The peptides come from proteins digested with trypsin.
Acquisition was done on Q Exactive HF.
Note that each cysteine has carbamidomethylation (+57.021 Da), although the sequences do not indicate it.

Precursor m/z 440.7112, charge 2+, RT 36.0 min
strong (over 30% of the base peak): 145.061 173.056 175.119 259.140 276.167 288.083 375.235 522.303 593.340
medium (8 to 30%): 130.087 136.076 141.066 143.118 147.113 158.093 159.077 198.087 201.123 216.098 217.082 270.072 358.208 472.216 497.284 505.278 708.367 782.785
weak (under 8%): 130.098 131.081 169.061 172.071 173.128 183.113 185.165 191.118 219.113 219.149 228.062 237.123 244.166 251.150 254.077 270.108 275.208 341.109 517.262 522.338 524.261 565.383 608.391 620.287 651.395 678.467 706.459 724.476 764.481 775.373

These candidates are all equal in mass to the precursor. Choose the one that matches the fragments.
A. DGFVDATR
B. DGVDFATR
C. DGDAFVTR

Candidate C.

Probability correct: 99%
Ion assignments: 145.061 a(2); 158.093 y(1)-NH3; 173.056 b(2); 173.128 VT-CO internal; 175.119 y(1); 183.113 VT-H2O internal; 191.118 AF-CO internal; 201.123 VT internal; 219.113 AF internal; 259.140 y(2)-NH3; 270.072 b(3)-H2O; 276.167 y(2); 288.083 b(3); 341.109 b(4)-H2O; 358.208 y(3)-NH3; 375.235 y(3); 505.278 y(4)-NH3; 522.303 y(4); 593.340 y(5); 708.367 y(6)